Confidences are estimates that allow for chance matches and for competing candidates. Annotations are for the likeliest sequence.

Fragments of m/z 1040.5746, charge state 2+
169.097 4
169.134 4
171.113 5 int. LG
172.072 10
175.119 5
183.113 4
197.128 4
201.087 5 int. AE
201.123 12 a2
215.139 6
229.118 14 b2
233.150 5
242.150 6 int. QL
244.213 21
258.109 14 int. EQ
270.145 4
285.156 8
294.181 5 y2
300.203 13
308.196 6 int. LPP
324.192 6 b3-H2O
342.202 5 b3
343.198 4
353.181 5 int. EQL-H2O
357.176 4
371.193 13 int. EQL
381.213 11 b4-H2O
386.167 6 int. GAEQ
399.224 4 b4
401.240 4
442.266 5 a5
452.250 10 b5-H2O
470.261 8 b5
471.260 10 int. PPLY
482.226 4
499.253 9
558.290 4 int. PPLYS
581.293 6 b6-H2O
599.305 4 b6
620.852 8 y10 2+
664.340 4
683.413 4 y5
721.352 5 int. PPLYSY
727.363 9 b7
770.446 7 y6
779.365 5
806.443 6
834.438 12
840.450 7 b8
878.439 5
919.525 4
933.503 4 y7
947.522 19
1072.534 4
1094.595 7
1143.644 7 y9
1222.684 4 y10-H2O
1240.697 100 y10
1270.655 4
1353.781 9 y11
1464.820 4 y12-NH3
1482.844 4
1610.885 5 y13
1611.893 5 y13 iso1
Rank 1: EVLGAEQLPPLYSYLLFK (prob. 0.99)
Modified residues: none
Theoretical neutral mass: 2079.1292 Da
Explained intensity: 65%
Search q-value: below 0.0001
Measured neutral mass: 2079.135 Da

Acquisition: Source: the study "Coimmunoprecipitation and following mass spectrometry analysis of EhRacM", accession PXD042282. The specimen is from Entamoeba histolytica HM-1:IMSS. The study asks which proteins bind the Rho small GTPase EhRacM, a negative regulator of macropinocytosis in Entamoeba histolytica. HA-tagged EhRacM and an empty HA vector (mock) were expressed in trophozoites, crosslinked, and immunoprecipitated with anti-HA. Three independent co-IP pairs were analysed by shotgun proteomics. Recorded for this sample: strain: HM-1:IMSS; material: trophozoites; genotype: empty vector (pEhEx-HA mock); treatment: DSP crosslinking; medium: BIS medium; extract: anti-HA co-immunoprecipitation eluate. Digestion of the proteins employed trypsin. Mass spectrometer: Orbitrap Fusion Lumos.